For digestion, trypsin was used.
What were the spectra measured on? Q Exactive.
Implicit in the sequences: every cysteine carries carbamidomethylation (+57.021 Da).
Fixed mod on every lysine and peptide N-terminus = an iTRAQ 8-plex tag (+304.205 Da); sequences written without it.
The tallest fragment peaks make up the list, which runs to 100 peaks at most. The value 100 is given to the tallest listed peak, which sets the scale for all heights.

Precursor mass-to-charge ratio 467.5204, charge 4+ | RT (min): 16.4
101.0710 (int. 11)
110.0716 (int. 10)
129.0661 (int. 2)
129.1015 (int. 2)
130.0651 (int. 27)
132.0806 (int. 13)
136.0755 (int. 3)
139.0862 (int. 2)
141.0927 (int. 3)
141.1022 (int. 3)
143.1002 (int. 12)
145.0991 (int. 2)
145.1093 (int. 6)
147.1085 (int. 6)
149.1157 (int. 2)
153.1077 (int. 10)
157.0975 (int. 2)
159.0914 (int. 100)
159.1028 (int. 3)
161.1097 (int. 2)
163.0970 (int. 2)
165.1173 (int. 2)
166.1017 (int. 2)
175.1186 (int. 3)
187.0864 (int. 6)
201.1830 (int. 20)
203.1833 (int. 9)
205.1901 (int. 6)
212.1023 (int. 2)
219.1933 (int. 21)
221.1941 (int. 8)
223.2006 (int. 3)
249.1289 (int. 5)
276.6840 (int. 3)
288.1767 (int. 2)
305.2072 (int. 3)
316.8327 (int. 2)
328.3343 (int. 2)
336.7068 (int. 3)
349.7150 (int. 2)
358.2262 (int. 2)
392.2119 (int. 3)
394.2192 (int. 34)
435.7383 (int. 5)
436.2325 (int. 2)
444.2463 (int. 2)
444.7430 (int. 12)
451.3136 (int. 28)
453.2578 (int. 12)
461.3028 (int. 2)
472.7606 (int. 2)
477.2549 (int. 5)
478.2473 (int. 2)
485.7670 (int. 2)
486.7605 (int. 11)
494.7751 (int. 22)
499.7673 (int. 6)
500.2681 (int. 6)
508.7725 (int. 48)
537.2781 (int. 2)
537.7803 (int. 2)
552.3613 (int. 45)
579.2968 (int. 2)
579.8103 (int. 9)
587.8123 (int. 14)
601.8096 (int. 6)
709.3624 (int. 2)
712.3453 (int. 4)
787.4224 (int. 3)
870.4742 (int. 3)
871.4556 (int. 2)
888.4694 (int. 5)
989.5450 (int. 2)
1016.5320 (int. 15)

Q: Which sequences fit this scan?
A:
1. RNPDTQWITK (0.99)

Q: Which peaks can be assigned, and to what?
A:
159.0914  imm. W
508.7725  b6^2+
552.3613  y2
394.2192  b4^2+
451.3136  y1
1016.5320  b6
444.7430  b5^2+
101.0710  imm. Q
500.2681  b6-H2O^2+ 13C
499.7673  b6-H2O^2+
601.8096  b7^2+
435.7383  b5-H2O^2+
888.4694  b5
787.4224  b4
336.7068  b3^2+
276.6840  y2^2+
870.4742  b5-H2O
305.2072  cleaved tag
871.4556  b5-NH3
436.2325  b5-NH3^2+
461.3028  b1
288.1767  b2^2+
212.1023  int NP

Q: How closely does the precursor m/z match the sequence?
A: Taking 467.5216 as the calculated m/z, the error equals -2.6 ppm.

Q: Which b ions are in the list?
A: b1, b2, b3, b4, b5, b6 and b7.